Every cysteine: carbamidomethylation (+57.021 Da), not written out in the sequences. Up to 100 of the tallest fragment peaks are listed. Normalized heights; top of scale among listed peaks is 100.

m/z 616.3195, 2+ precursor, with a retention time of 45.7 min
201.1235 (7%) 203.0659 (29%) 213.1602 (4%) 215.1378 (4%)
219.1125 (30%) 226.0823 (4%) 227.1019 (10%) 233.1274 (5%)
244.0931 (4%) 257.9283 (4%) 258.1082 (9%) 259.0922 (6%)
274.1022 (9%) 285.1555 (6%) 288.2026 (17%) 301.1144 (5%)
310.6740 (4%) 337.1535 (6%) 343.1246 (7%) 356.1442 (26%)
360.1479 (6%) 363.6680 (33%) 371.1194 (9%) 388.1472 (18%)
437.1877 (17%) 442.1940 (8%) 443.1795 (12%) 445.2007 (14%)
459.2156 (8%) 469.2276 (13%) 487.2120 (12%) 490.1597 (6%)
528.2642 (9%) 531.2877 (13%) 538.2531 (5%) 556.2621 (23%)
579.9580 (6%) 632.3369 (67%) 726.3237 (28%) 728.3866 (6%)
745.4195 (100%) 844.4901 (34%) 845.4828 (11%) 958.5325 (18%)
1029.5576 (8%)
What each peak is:
288.20	y2
531.29	y4
632.34	y5
745.42	y6
844.49	y7
958.53	y8
1029.56	y9
203.07	b2
274.10	b3
388.15	b4
487.21	b5
728.39	y6-NH3
371.12	b4-NH3
360.15	a4
459.22	a5
213.16	internal VL
215.14	internal LT
226.08	internal NE-H2O
244.09	internal NE
285.16	internal ANV
301.11	internal DAN
First choice: SDANVLTNELR
Confidence: 0.99
Elemental formula: C50H86N16O20; Theoretical neutral mass: 1230.6204 Da; Matched intensity: 56%; Taxon: Homo sapiens; Measured neutral mass: 1230.624 Da; Specificity: one end was not made by the enzyme

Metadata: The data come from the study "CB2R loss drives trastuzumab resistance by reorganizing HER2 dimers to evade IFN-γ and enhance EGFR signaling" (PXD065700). Source species: Homo sapiens. For digestion, trypsin was used. Acquisition details: instrument Q Exactive, fragmentation HCD.